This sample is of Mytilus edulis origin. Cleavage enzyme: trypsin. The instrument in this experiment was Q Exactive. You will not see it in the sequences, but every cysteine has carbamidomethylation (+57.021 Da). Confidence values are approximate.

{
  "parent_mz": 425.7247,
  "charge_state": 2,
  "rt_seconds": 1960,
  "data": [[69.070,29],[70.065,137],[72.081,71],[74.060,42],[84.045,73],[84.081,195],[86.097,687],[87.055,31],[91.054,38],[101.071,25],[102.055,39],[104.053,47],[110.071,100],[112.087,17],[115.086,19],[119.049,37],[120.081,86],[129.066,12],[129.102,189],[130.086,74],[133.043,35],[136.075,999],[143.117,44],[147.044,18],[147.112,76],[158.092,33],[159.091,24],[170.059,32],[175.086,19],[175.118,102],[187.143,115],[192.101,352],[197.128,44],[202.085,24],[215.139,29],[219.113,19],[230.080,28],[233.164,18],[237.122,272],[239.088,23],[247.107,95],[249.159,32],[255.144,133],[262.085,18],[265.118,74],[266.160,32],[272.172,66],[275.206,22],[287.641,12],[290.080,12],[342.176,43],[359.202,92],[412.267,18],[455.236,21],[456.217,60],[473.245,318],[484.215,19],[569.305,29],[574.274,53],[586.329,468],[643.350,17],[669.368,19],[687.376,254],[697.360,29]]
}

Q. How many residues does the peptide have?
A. Number of residues: 7.

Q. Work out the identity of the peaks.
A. 70.065 immonium P, 74.060 immonium T, 86.097 immonium L/I, 87.055 immonium N, 112.087 immonium R-NH3, 136.075 immonium Y, 158.092 y_1-NH3, 175.118 y_1, 187.143 int TL-CO, 197.128 int TL-H2O, 215.139 int TL, 247.107 b_2-H2O, 255.144 y_2-NH3, 265.118 b_2, 272.172 y_2, 342.176 y_3-NH3, 359.202 y_3, 455.236 y_4-H2O, 456.217 y_4-NH3, 473.245 y_4, 569.305 y_5-NH3, 586.329 y_5, 669.368 y_6-H2O, 687.376 y_6

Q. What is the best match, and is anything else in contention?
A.
* YTLNSPR 99%

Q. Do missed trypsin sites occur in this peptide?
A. It has none.